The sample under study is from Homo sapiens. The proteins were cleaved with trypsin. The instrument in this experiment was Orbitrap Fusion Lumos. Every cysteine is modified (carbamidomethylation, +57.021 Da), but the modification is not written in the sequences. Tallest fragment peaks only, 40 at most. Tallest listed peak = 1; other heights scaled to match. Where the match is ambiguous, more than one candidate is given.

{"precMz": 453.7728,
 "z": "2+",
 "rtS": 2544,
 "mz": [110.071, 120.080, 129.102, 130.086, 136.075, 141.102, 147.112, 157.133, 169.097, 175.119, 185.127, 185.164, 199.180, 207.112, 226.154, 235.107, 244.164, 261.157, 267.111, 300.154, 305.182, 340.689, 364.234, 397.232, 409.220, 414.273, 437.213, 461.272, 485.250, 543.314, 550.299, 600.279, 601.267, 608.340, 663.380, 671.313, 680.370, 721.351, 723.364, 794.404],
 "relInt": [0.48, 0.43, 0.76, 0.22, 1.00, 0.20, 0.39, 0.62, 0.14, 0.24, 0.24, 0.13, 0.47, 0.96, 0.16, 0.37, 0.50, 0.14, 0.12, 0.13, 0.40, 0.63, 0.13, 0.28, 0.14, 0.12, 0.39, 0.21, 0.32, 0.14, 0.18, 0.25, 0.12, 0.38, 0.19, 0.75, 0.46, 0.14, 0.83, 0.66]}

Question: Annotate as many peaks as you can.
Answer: 147.112 is y1 +K | 244.164 is y2 +P | 414.273 is y4 +GL | 543.314 is y5 +E | 680.370 is y6 +H | 340.689 is y6(2+) | 397.232 is y7(2+) +L | 364.234 is b3 +LLH | 550.299 is b5 +EG | 663.380 is b6 +L | 129.102 is y1-18 | 130.086 is y1-17 | 226.154 is y2-18 | 199.180 is a2 | 300.154 is internal-EGL | 437.213 is internal-LHEG | 110.071 is immonium H

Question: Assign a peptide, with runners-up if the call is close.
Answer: LLHEGLPK, confident, 99%

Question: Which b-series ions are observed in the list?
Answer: b3, b5 and b6.

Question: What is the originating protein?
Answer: Bestrophin-1 (BEST1, O76090), residues 420 to 427.

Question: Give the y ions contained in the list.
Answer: y1, y2, y4, y5, y6 and y7.

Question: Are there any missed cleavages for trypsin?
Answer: The peptide contains none.